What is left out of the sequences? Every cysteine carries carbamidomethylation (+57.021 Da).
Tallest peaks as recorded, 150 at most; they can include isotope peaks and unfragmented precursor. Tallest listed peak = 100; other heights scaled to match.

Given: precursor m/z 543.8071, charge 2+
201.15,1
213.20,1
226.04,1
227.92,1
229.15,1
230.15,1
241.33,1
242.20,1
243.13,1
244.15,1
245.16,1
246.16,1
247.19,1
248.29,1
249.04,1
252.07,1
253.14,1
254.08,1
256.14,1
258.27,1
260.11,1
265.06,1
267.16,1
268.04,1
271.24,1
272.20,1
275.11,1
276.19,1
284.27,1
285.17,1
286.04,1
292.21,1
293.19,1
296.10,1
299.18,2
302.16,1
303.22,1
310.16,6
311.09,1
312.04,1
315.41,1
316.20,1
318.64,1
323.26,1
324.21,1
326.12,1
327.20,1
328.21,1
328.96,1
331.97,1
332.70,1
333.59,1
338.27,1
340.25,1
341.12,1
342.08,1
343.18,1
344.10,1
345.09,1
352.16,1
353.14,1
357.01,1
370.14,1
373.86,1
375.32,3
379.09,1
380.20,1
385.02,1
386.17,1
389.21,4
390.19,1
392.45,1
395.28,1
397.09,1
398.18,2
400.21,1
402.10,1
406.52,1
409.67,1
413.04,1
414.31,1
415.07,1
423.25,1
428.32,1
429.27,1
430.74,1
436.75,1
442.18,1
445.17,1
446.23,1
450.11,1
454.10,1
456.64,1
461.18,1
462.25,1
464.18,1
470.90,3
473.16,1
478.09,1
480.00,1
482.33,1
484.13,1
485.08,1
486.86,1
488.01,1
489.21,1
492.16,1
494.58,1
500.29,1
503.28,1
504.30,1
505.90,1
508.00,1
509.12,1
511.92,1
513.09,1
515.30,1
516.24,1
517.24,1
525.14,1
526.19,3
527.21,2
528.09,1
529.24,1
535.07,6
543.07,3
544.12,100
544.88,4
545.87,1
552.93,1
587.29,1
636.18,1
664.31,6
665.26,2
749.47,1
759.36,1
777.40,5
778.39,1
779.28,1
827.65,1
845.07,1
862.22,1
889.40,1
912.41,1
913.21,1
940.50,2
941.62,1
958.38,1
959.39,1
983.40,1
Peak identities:
310.16	y2
423.25	y3
958.38	y7
480.00	y7^2+
242.20	b3
398.18	b4
664.31	b6
777.40	b7
389.21	b7^2+
940.50	b8
292.21	y2-H2O
380.20	b4-H2O
759.36	b7-H2O
535.07	precursor-H2O^2+
665.26	b6 isotope
778.39	b7 isotope
941.62	b8 isotope
959.39	y7 isotope
Candidate peptides: {"GAIRHEIYK": "99%"}
Chemical formula: C49H79N15O13 | Bond coverage: 6 of 8 | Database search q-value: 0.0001 | From protein: Uncharacterized protein YjcN (yjcN, O31636) | Position in protein: 37-45 | Observed mass: 1085.600 Da

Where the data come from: The sample is from Bacillus subtilis subsp. subtilis NCIB 3610 = ATCC 6051 = DSM 10. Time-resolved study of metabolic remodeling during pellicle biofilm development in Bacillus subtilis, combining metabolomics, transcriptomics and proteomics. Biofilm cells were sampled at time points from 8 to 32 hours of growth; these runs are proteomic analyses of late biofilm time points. Conditions of this sample: strain: NCIB 3610; material: pellicle biofilm cells; time: 32 h. The proteins were cleaved with trypsin. The fragmentation method was HCD. MS2 resolution: low (0.5 m/z tolerance).